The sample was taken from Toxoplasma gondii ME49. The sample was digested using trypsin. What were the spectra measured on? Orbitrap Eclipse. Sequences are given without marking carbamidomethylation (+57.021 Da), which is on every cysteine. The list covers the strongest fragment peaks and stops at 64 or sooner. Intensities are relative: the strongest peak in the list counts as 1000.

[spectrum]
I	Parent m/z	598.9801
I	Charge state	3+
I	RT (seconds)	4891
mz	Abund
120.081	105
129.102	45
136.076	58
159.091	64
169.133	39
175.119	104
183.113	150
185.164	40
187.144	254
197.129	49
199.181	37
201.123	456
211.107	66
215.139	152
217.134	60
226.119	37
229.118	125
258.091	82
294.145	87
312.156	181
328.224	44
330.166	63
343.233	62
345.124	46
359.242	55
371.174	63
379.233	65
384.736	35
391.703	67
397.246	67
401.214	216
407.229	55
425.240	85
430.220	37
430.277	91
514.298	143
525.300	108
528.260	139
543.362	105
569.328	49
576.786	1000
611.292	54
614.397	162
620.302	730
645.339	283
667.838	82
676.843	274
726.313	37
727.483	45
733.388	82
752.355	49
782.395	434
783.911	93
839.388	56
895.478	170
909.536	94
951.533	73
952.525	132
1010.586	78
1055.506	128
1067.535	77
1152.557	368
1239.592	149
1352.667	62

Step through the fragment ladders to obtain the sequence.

The precursor appears at m/z 598.9801 with charge 3+; its neutral mass is 1793.918 Da.

y ladder, starting at 19.018 for water plus a proton, read from the C-terminus:
y1 175.119: +156.101 = R
y3 401.214: +226.095 = a gap consistent with E + P
y4 514.298: +113.084 = L/I
y5 645.339: +131.041 = M
y6 782.395: +137.056 = H
y7 895.478: +113.083 = L/I
y8 1055.506: +160.028 = C(+57.02)
y9 1152.557: +97.051 = P
y10 1239.592: +87.035 = S
Step from the last y ion to MH+: 555.33 = an open gap

Start at 1.007 (a proton) and follow the b series from the N-terminus:
b2 229.118: +228.111 = a gap consistent with D + L/I, or E + V, or M + P
b3 330.166: +101.048 = T

Joining the ladders at b 330.166 and y 1239.592: 226.18 = possibly L/I + L/I

Putting the steps together: [gap 228.111]T[gap 226.18]SPCLHML[gap 226.095]R. This is not a full sequence. L is written for L/I.

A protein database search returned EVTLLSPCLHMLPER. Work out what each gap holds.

228.111: EV, 228.111 by calculation
226.18: LL, 226.168 by calculation
226.095: PE, 226.095 by calculation
The whole peptide comes to 1793.917 Da, against 1793.918 measured.

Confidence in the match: near certain
Identified fragments: 175.12 -> y1 +R; 401.21 -> y3 +PE; 514.30 -> y4 +L; 645.34 -> y5 +M; 782.40 -> y6 +H; 391.70 -> y6^2+; 895.48 -> y7 +L; 1055.51 -> y8 +C; 528.26 -> y8^2+; 1152.56 -> y9 +P; 576.79 -> y9^2+; 1239.59 -> y10 +S; 620.30 -> y10^2+; 676.84 -> y11^2+ +L; 733.39 -> y12^2+ +L; 783.91 -> y13^2+ +T; 229.12 -> b2 +EV; 330.17 -> b3 +T; 611.29 -> y10-H2O^2+; 667.84 -> y11-H2O^2+; 211.11 -> b2-H2O; 312.16 -> b3-H2O; 425.24 -> b4-H2O; 201.12 -> a2; 187.14 -> TL-CO internal; 197.13 -> TL-H2O internal; 215.14 -> TL internal; 258.09 -> PC internal; 328.22 -> TLL internal; 345.12 -> SPC internal; 371.17 -> PCL internal; 752.36 -> PCLHML internal
Likely interfering peptide: WTLNLPEPVK (2+), giving 343.23 -> y3; 569.33 -> y5; 909.54 -> y8; 1010.59 -> y9